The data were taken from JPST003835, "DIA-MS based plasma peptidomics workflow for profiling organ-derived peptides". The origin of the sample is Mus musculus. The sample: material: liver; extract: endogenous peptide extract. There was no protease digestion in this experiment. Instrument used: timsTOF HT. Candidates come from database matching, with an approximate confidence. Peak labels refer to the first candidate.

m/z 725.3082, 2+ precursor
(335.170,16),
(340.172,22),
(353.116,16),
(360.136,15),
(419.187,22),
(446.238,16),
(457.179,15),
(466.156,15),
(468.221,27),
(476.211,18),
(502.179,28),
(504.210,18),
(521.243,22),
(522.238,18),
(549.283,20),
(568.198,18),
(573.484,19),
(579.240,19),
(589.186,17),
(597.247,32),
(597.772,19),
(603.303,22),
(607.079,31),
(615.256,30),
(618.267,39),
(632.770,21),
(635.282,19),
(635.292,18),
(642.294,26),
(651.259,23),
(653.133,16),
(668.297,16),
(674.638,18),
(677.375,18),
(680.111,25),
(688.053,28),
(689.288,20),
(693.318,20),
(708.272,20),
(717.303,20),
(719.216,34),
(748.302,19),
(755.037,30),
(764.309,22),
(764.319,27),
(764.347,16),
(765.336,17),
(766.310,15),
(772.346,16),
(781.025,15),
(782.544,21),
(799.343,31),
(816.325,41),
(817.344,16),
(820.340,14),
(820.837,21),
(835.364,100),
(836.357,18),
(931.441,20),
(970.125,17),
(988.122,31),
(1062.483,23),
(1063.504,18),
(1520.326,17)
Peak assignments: 335.170 = y3+ | 521.243 = y5+ | 635.282 = y6+ | 764.319 = y7+ | 835.364 = y8+ | 1062.483 = y10+ | 502.179 = b4+ | 615.256 = b5+ | 504.210 = y5-NH3+ | 618.267 = y6-NH3+ | 817.344 = y8-H2O+ | 597.247 = b5-H2O+ | 668.297 = b6-H2O+ | 360.136 = a3+
Candidates, best first:
  EEENLAENADKMG: 90%
Mods: none
Chemical formula: C57H92N16O26S
Precursor error: -4.9 ppm
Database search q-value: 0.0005
Protein match: Ornithine aminotransferase, mitochondrial (Oat, P29758)
Position in protein: 341-353
Observed mass: 1448.602 Da
Residues the ladder does not order: A9-D10, K11-G13